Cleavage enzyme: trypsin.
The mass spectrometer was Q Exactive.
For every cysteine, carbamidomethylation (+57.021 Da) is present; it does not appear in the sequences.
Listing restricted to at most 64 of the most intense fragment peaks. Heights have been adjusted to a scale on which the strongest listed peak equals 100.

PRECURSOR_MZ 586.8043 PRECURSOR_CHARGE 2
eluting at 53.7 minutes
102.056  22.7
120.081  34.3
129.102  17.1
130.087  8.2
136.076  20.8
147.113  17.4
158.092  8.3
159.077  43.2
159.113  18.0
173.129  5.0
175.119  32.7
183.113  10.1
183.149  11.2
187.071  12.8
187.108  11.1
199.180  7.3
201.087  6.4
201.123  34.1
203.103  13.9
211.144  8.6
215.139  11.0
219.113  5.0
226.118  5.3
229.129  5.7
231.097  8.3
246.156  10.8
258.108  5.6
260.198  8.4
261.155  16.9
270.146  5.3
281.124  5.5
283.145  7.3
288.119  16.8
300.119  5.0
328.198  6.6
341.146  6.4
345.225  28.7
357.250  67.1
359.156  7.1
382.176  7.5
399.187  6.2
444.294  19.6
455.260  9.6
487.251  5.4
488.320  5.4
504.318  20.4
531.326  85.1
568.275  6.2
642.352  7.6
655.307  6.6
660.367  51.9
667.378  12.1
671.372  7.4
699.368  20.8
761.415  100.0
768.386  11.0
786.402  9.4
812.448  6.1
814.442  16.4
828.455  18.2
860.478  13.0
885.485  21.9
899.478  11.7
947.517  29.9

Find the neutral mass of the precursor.
Multiplying (m/z − 1.00728) by 2 gives a neutral mass of 1171.594 Da.

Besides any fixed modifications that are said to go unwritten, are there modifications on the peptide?
None to report.

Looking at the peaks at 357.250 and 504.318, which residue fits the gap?
The observed gap, 147.068, agrees with the residue mass of phenylalanine (F), 147.068.

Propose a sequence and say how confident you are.
#1 TGEAFYFPLK	99%

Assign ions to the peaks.
| m/z | ion |
|---|---|
| 357.250 | y3 |
| 159.077 | b2 |
| 120.081 | immonium F |
| 102.056 | immonium E |
| 885.485 | y7 |
| 136.076 | immonium Y |
| 504.318 | y4 |
| 147.113 | y1 |
| 129.102 | y1-H2O |
| 288.119 | b3 |
| 667.378 | y5 |
| 260.198 | y2 |
| 130.087 | y1-NH3 |
| 382.176 | internal AFY |
| 359.156 | b4 |
| 341.146 | b4-H2O |
| 258.108 | internal GEA |
Probable second peptide in the scan: INDKDILSVTESVVAR, charge 3, m/z 586.99; its peaks: y1 175.119, y2 246.156, y3 345.225, y4 444.294, y5 531.326, y6 660.367, b6 699.368, y7 761.415, b7 812.448, y8 860.478, b8 899.478, y9 947.517